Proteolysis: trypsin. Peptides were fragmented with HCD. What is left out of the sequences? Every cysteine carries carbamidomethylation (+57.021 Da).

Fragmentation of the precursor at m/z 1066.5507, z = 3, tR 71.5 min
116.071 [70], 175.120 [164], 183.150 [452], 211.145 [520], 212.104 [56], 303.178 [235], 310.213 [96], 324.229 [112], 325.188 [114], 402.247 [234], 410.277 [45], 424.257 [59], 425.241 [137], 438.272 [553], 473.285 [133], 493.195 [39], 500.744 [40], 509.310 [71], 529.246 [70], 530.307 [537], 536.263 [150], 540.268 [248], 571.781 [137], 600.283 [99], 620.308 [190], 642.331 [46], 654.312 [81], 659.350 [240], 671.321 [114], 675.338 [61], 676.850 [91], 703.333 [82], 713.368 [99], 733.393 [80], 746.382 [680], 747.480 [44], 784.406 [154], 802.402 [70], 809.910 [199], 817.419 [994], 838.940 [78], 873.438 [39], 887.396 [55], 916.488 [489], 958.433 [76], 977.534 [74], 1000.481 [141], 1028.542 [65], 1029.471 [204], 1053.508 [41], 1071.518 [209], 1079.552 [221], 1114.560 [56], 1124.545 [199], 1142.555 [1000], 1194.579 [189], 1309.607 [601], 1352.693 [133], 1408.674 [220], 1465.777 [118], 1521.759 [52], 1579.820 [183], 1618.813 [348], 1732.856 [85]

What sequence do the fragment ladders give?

Given a precursor m/z of 1066.5507 and a charge of 3+, the neutral mass equals 3196.630 Da.

We read the y series from the C-terminus, starting from water plus a proton (19.018):
y1 175.120: +156.102 = R
y2 303.178: +128.058 = Q
y3 402.247: +99.069 = V
y4 473.285: +71.038 = A
y5 530.307: +57.022 = G
y6 659.350: +129.043 = E
y7 746.382: +87.032 = S
y8 817.419: +71.037 = A
y9 916.488: +99.069 = V
y10 1079.552: +163.064 = Y
y11 1194.579: +115.027 = D
y12 1309.607: +115.028 = D
y13 1408.674: +99.067 = V
y14 1521.759: +113.085 = L/I
y15 1618.813: +97.054 = P
y16 1732.856: +114.043 = N
From the end of the y ladder to the whole peptide (MH+): 1464.78 = residues not identified by this step

Start at 1.007 (a proton) and follow the b series from the N-terminus:
b2 211.145: +210.138 = possibly L/I + P (order not shown)
b 529.246: +318.101 = residues not identified by this step
b 642.331: +113.085 = L/I
b 713.368: +71.037 = A
b 784.406: +71.038 = A
b 1000.481: +216.075 = possibly D + T, or E + S (order not shown)
b 1071.518: +71.037 = A
b 1142.555: +71.037 = A
b 1352.693: +210.138 = possibly L/I + P (order not shown)
b 1465.777: +113.084 = L/I
b 1579.820: +114.043 = N

Combined: [210.138 Da][318.101 Da]LAA[216.075 Da]AA[210.138 Da]LNPLVDDYVASEGAVQR. These steps give only the mass of each gap. Read L as L or I.

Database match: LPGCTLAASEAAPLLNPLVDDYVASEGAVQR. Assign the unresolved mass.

Gap 210.138 -> LP (210.137)
Gap 318.101 -> GC(cam)T (318.100)
Gap 216.075 -> SE (216.075)
Gap 210.138 -> PL (210.137)
Total: 3196.607 Da calculated, 3196.630 Da from the precursor.

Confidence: 0.90
Not ruled out: PLGCTLAASEAAPLLNPLVDDYVASEGAVQR 0.10
Peaks accounted for under the best match:
175.120 → y1
183.150 → a2
211.145 → b2
212.104 → NP internal
303.178 → y2
310.213 → PLV internal
324.229 → PLL internal
325.188 → LNP internal
402.247 → y3
424.257 → NPLV internal
425.241 → PLVD internal
438.272 → PLLN internal
473.285 → y4
493.195 → VDDY internal
529.246 → b5
530.307 → y5
540.268 → PLVDD internal
600.283 → PGCTLA internal
642.331 → b6
659.350 → y6
703.333 → PLVDDY internal
713.368 → b7
746.382 → y7
784.406 → b8
809.910 → y15^2+
817.419 → y8
916.488 → y9
1000.481 → b10
1028.542 → y19^2+
1053.508 → b11-H2O
1071.518 → b11
1079.552 → y10
1114.560 → a12
1124.545 → b12-H2O
1142.555 → b12
1194.579 → y11
1309.607 → y12
1352.693 → b14
1408.674 → y13
1465.777 → b15
1521.759 → y14
1579.820 → b16
1618.813 → y15
1732.856 → y16